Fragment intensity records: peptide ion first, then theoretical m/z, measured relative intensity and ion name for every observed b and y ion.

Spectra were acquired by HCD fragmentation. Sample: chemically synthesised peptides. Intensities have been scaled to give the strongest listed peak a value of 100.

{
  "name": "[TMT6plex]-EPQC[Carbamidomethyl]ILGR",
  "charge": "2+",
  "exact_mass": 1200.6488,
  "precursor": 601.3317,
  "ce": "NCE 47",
  "peaks": [[175.12,75,"y1"],[232.14,25,"y2"],[345.22,18,"y3"],[359.21,100,"b1"],[456.27,12,"b2"],[458.31,11,"y4"],[584.32,43,"b3"],[618.34,10,"y5"],[744.35,22,"b4"],[746.40,5,"y6"],[843.45,42,"y7"],[857.44,3,"b5"]]
}

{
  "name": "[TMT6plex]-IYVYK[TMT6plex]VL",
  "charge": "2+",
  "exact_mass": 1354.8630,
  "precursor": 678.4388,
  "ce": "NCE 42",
  "peaks": [[231.17,12,"y2"],[343.25,100,"b1"],[506.32,77,"b2"],[507.32,10,"y6++"],[563.36,23,"b5++"],[588.43,29,"y3"],[605.39,59,"b3"],[612.89,6,"b6++"],[751.49,35,"y4"],[768.45,28,"b4"],[850.56,18,"y5"],[1013.62,23,"y6"]]
}

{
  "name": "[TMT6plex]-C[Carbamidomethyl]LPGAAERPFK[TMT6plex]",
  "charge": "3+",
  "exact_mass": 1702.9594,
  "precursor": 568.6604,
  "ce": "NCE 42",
  "peaks": [[310.70,11,"y3++"],[376.28,44,"y1"],[388.75,15,"y4++"],[390.20,100,"b1"],[453.27,2,"y5++"],[488.79,2,"y6++"],[503.28,59,"b2"],[523.34,24,"y2"],[542.79,12,"b8++"],[552.82,3,"y8++"],[600.34,3,"b3"],[601.35,50,"y9++"],[620.40,75,"y3"],[657.36,28,"b4"],[657.89,16,"y10++"],[664.85,2,"b10++"],[728.40,25,"b5"],[799.43,13,"b6"],[905.54,1,"y5"],[928.48,7,"b7"],[976.58,2,"y6"],[1104.64,3,"y8"],[1201.69,16,"y9"],[1314.77,2,"y10"]]
}

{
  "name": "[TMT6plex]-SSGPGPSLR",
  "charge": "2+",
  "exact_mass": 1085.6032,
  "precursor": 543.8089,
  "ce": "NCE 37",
  "peaks": [[175.12,62,"y1"],[288.20,6,"y2"],[317.20,20,"b1"],[375.24,2,"y3"],[404.23,17,"b2"],[461.26,46,"b3"],[472.29,8,"y4"],[529.31,10,"y5"],[558.31,4,"b4"],[615.33,100,"b5"],[626.36,20,"y6"],[683.38,22,"y7"],[712.38,2,"b6"],[770.42,37,"y8"],[799.41,63,"b7"],[912.50,30,"b8"]]
}

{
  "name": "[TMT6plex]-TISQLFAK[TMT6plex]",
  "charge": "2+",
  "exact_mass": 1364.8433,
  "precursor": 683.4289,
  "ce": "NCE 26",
  "peaks": [[331.22,64,"b1"],[376.28,61,"y1"],[444.30,77,"b2"],[447.31,65,"y2"],[531.33,30,"b3"],[594.38,89,"y3"],[659.39,57,"b4"],[707.47,56,"y4"],[772.48,75,"b5"],[835.52,32,"y5"],[919.55,52,"b6"],[922.56,100,"y6"],[990.58,47,"b7"],[1035.64,61,"y7"]]
}

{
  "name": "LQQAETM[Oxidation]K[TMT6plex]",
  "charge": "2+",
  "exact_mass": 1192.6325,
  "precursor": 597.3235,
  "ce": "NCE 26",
  "peaks": [[242.15,100,"b2"],[370.21,44,"b3"],[376.28,46,"y1"],[441.25,24,"b4"],[476.75,87,"y6++"],[523.31,23,"y2"],[624.36,68,"y3"],[753.40,48,"y4"],[824.44,88,"y5"],[952.50,74,"y6"]]
}

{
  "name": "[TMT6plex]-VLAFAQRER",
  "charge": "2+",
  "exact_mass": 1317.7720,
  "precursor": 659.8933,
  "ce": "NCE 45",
  "peaks": [[175.12,83,"y1"],[304.16,17,"y2"],[329.24,100,"b1"],[442.32,64,"b2"],[460.26,5,"y3"],[495.78,2,"y8++"],[508.32,8,"b7++"],[513.36,89,"b3"],[572.84,2,"b8++"],[588.32,3,"y4"],[660.43,63,"b4"],[731.47,28,"b5"],[806.43,3,"y6"],[859.52,15,"b6"],[990.55,10,"y8"],[1015.62,2,"b7"]]
}

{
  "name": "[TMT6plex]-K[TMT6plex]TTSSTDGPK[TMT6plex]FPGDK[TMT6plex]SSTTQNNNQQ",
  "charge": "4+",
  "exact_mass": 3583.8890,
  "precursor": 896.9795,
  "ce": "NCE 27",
  "peaks": [[147.08,37,"y1"],[275.14,29,"y2"],[294.22,2,"b1++"],[344.74,3,"b2++"],[389.18,17,"y3"],[395.27,7,"b3++"],[438.78,6,"b4++"],[482.30,3,"b5++"],[503.22,8,"y4"],[532.82,6,"b6++"],[564.34,10,"b10+++"],[590.33,100,"b7++"],[613.36,28,"b11+++"],[617.26,12,"y5"],[618.85,4,"b8++"],[703.06,90,"b14+++"],[745.32,6,"y6"],[802.75,2,"y18+++"],[822.15,17,"b15+++"],[846.00,10,"b10++"],[846.37,6,"y7"],[851.16,19,"b16+++"],[874.42,13,"y14++"],[880.17,23,"b17+++"],[913.85,28,"b18+++"],[919.53,18,"b11++"],[947.53,19,"b19+++"],[990.22,41,"b20+++"],[1028.23,31,"b21+++"],[1054.09,5,"b14++"],[1066.25,34,"b22+++"],[1104.26,50,"b23+++"],[1146.95,36,"b24+++"],[1179.66,10,"b7"],[1203.62,24,"y18++"],[1478.74,7,"y11"]]
}

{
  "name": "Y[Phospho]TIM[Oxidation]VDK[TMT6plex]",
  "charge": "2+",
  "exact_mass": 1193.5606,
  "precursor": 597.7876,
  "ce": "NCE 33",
  "peaks": [[345.08,26,"b2"],[369.21,27,"y4++"],[376.28,47,"y1"],[425.75,22,"y5++"],[458.17,16,"b3"],[491.30,88,"y2"],[590.37,100,"y3"],[605.20,14,"b4"],[704.27,1,"b5"],[737.41,64,"y4"],[850.49,7,"y5"]]
}

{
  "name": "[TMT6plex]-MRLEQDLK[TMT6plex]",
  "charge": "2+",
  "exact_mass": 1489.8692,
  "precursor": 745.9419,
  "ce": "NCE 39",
  "peaks": [[361.21,49,"b1"],[376.28,53,"y1"],[489.36,65,"y2"],[501.77,10,"b6++"],[517.31,34,"b2"],[604.39,11,"y3"],[732.45,13,"y4"],[759.44,31,"b4"],[887.50,14,"b5"],[974.57,17,"y6"],[1002.52,100,"b6"]]
}

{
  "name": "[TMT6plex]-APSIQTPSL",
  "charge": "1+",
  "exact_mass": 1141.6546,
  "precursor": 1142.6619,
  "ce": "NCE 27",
  "peaks": [[301.21,20,"b1"],[316.19,6,"y3"],[398.26,3,"b2"],[417.23,4,"y4"],[485.29,9,"b3"],[545.29,2,"y5"],[598.38,29,"b4"],[726.43,47,"b5"],[827.48,100,"b6"],[842.46,41,"y8"],[924.54,1,"b7"],[1011.57,6,"b8"]]
}

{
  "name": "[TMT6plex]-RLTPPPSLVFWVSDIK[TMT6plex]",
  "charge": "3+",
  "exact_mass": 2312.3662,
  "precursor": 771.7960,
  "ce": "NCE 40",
  "peaks": [[300.71,2,"b3++"],[349.23,2,"b4++"],[376.28,67,"y1"],[386.27,7,"b1"],[397.76,37,"b5++"],[446.28,14,"b6++"],[489.36,81,"y2"],[489.80,74,"b7++"],[499.36,4,"b2"],[546.34,100,"b8++"],[595.88,74,"b9++"],[600.40,10,"b3"],[604.39,25,"y3"],[669.41,22,"b10++"],[691.42,94,"y4"],[697.46,1,"b4"],[762.45,3,"b11++"],[790.49,53,"y5"],[794.51,1,"b5"],[976.57,22,"y6"],[978.59,29,"b7"],[1091.68,32,"b8"],[1123.63,14,"y7"],[1190.75,19,"b9"],[1222.70,3,"y8"],[1337.81,16,"b10"]]
}